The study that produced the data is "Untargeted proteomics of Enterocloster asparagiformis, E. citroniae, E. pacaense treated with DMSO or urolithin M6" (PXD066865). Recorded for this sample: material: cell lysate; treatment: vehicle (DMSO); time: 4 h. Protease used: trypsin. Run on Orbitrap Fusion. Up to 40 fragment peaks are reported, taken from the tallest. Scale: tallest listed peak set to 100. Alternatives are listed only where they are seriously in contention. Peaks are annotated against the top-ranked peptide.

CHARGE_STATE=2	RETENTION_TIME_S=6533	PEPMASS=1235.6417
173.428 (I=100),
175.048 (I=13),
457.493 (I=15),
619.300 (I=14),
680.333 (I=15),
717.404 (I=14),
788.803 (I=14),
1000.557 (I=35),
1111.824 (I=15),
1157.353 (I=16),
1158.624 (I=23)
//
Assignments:
y9	1000.557
y11	1158.624
b8-NH3	680.333
y6	717.404
Matches:
1) AGNAAVNVSAEAASVSAPSVQIDLTK (uncertain)
Precursor neutral mass: 2469.269 Da